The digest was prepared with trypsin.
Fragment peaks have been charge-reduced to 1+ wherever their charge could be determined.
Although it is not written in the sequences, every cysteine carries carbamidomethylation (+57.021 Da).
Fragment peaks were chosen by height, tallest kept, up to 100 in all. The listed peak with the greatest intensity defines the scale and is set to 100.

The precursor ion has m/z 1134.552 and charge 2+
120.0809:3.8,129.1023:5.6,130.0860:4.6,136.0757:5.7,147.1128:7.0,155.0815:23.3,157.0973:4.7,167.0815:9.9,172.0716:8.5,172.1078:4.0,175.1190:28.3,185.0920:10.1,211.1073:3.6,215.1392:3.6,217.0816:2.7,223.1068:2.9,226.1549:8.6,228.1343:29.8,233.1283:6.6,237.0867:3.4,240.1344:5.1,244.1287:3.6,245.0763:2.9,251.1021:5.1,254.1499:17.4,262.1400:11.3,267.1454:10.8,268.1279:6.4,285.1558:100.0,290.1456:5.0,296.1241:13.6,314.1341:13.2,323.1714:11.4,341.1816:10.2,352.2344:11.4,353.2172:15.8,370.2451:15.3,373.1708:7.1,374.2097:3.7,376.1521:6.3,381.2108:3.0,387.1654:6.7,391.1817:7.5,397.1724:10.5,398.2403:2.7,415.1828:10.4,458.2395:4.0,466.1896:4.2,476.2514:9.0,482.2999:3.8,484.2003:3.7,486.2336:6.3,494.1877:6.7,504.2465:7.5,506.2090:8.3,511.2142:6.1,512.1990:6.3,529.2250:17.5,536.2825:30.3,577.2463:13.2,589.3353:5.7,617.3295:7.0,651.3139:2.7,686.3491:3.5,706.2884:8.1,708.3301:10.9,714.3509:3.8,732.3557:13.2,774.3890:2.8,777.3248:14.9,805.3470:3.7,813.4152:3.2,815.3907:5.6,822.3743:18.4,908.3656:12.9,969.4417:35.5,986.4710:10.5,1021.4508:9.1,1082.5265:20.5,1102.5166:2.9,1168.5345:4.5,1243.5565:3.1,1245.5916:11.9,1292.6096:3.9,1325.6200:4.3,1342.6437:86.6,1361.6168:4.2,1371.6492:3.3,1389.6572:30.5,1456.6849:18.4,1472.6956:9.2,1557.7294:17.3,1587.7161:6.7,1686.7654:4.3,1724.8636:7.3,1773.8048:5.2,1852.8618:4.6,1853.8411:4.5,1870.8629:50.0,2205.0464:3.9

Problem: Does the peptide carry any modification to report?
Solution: Negative.

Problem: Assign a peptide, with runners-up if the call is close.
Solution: LNGLPSETNPYLFNGDFVDR
Reliability: almost certain

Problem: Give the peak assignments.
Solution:
| m/z | ion |
|---|---|
| 285.16 | b3 |
| 1342.64 | y11 |
| 1870.86 | y16 |
| 969.44 | y8 |
| 536.28 | y4 |
| 228.13 | b2 |
| 175.12 | y1 |
| 1082.53 | y9 |
| 1456.68 | y12 |
| 822.37 | y7 |
| 529.23 | internal PSETN |
| 1557.73 | y13 |
| 370.25 | a4 |
| 296.12 | internal PSE-H2O |
| 314.13 | internal PSE |
| 1245.59 | y10 |
| 708.33 | y6 |
| 267.15 | b3-H2O |
| 415.18 | internal PSET |
| 185.09 | internal PS |
| 167.08 | internal PS-H2O |
| 172.07 | internal NG |
| 268.13 | b3-NH3 |
| 136.08 | immonium Y |
| 1773.80 | y15 |
| 290.15 | y2 |
| 157.10 | internal PS-CO |
| 1852.86 | y16-H2O |
| 1853.84 | y16-NH3 |
| 1325.62 | y11-NH3 |
| 1686.77 | y14 |
| 120.08 | immonium F |
| 374.21 | internal PYL |
| 805.35 | y7-NH3 |
| 211.11 | b2-NH3 |
| 381.21 | b4-NH3 |
| 398.24 | b4 |
| 217.08 | internal SE |
| 651.31 | y5 |

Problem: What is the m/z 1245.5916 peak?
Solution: m/z 1245.5916 is identified as y10, representing the last 10 residues (YLFNGDFVDR), charge 1+.